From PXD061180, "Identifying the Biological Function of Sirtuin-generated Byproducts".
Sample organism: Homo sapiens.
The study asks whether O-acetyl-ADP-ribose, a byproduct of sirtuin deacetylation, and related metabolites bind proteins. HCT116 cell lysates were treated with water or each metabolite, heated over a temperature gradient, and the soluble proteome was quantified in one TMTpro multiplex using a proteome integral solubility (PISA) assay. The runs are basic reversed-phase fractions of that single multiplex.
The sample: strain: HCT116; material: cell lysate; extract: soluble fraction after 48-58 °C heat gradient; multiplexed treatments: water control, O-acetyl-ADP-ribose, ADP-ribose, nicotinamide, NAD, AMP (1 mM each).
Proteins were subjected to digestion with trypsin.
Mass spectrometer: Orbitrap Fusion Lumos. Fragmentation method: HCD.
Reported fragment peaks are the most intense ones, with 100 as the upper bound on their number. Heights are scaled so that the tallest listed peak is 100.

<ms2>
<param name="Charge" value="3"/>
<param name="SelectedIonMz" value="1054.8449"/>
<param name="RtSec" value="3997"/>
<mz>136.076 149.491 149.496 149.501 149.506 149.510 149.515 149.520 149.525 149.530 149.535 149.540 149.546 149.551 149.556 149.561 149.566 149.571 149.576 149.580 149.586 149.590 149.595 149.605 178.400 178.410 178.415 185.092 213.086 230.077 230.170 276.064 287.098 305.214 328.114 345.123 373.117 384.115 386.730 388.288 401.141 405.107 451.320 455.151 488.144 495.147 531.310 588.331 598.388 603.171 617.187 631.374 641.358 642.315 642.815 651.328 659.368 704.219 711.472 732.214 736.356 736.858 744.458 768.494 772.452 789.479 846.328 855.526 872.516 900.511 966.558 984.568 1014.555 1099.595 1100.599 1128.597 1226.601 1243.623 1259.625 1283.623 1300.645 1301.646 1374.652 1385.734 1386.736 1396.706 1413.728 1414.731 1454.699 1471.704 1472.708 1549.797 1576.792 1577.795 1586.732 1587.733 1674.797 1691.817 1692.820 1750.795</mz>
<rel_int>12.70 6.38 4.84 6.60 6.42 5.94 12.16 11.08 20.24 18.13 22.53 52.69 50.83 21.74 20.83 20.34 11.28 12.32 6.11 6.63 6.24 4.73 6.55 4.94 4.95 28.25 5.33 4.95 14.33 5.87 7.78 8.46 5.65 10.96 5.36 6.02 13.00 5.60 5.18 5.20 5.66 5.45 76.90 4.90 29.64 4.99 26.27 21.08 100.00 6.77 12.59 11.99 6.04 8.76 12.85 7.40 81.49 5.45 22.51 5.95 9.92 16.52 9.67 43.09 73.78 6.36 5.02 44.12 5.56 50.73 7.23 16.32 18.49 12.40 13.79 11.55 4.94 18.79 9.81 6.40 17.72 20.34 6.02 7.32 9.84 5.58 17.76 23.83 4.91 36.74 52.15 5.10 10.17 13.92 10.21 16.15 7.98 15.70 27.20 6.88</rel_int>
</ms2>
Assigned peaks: 451.32 (y1 +K[TMTpro]) | 598.39 (y2 +F) | 711.47 (y3 +L) | 768.49 (y4 +G) | 855.53 (y5 +S) | 984.57 (y6 +E) | 1099.60 (y7 +D) | 1259.63 (y8 +C[Carbamidomethyl]) | 1374.65 (y9 +D) | 1471.70 (y10 +P) | 736.36 (y10++) | 1586.73 (y11 +D) | 531.31 (b2 +[TMTpro]-PE) | 588.33 (b3 +G) | 659.37 (b4 +A) | 772.45 (b5 +L) | 900.51 (b6 +Q) | 1014.56 (b7 +N) | 1128.60 (b8 +N) | 1243.62 (b9 +D) | 1300.65 (b10 +G) | 1413.73 (b11 +L) | 1576.79 (b12 +Y) | 1691.82 (b13 +D) | 966.56 (y6-H2O) | 641.36 (b4-H2O) | 1226.60 (b9-NH3) | 1283.62 (b10-NH3) | 1396.71 (b11-NH3) | 1674.80 (b13-NH3) | 631.37 (a4) | 744.46 (a5) | 872.52 (a6) | 1100.60 (a8) | 1385.73 (a11) | 185.09 (internal DP-CO) | 213.09 (internal DP) | 230.08 (internal ND) | 276.06 (internal DC[Carbamidomethyl]) | 287.10 (internal NDG) | 328.11 (internal DPD) | 373.12 (internal PDC[Carbamidomethyl]) | 401.14 (internal NNDG) | 405.11 (internal C[Carbamidomethyl]DE) | 488.14 (internal DPDC[Carbamidomethyl]) | 617.19 (internal PDC[Carbamidomethyl]DE) | 704.22 (internal PDC[Carbamidomethyl]DES) | 136.08 (immonium Y) | 305.21 (cleaved tag) | 736.86 (y10++ M+1) | 1301.65 (b10 M+1) | 1386.74 (a11 M+1) | 1414.73 (b11 M+1) | 1472.71 (y10 M+1) | 1577.80 (b12 M+1) | 1587.73 (y11 M+1) | 1692.82 (b13 M+1)
First choice: [TMTpro]-PEGALQNNDGLYDPDC[Carbamidomethyl]DESGLFK[TMTpro] - near certain
Modifications: a TMTpro tag on the N-terminus, carbamidomethylation on C16 and a TMTpro tag on K23
Calculated monoisotopic mass: 3161.5109 Da
Precursor mass error: +0.6 ppm
Explained intensity: 70%
Bonds covered: 21 of 22
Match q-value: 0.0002
Protein match: Epithelial cell adhesion molecule (EPCAM, P16422)
Location: 84-106
Taxon: Homo sapiens
Measured neutral mass: 3161.513 Da
Order taken from the database: P1-E2